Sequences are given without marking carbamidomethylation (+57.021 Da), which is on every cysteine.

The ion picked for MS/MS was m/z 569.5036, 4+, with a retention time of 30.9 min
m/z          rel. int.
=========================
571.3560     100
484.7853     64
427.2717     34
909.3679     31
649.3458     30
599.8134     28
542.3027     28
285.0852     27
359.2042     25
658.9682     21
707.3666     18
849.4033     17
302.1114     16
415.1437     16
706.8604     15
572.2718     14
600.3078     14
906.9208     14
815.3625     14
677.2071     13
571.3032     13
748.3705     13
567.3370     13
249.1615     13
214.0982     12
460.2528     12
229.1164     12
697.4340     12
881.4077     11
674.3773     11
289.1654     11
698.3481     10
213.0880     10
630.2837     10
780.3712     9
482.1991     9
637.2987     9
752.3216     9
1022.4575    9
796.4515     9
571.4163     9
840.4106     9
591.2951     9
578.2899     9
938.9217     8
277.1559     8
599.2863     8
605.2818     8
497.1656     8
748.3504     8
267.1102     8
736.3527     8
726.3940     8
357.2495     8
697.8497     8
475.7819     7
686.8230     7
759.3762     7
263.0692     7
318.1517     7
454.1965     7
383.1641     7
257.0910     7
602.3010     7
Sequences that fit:
* WDPDSDM[+15.9949]DVDDDRKPIPSR [high]
Monoisotopic mass: 2273.9859 Da | Share of listed intensity explained: 42% | Bond coverage: 12 of 18
Fragment assignments: 302.1114: b2; 359.2042: y3; 415.1437: int DPDS; 427.2717: y7^2; 475.7819: y8-H2O^2; 484.7853: y8^2; 542.3027: y9^2; 591.2951: y10-NH3^2; 599.8134: y10^2; 649.3458: y11^2; 677.2071: int PDSDM[+15.9949]D; 697.4340: y6; 697.8497: y12-H2O^2; 698.3481: y12-NH3^2; 706.8604: y12^2; 707.3666: y12^2 isotope; 780.3712: y13^2; 849.4033: y15-CH4SO^2; 881.4077: y15^2; 906.9208: y16-CH4SO^2; 938.9217: y16^2

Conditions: Source organism: Arabidopsis thaliana. Cleaved with trypsin. MS/MS acquired on maXis.